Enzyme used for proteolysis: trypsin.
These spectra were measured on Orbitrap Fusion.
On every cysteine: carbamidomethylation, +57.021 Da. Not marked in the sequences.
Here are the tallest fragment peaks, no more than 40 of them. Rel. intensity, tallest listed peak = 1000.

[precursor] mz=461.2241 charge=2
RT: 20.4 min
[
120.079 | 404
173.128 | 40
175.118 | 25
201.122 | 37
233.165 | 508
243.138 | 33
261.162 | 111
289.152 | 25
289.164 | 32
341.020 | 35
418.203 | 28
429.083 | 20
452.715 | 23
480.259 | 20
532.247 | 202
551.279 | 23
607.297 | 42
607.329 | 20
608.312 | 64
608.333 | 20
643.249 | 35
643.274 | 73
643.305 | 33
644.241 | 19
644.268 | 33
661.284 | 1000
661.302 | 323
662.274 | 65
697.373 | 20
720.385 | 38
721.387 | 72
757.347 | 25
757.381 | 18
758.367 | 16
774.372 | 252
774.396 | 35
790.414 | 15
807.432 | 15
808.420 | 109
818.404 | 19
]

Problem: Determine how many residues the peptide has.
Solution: Its length is 8 residues.

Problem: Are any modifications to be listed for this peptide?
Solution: No modifications to list.

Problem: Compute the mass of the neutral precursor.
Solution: The value is 920.434 Da, the product of (m/z − 1.00728) and 2.

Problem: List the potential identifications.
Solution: FIEADNGR
Probability correct: 95%

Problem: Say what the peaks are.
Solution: y6 661.284, a2 233.165, immonium F 120.079, y7 774.372, y5 532.247, b2 261.162, y6-H2O 643.274, y6-NH3 644.268, y1 175.118, y7-NH3 757.347, parent-NH3++ 452.715

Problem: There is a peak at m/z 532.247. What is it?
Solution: The peak at m/z 532.247 is assigned to y5, which represents the last 5 residues (ADNGR), charge 1+.

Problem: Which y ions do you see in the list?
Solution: y1, y5, y6 and y7.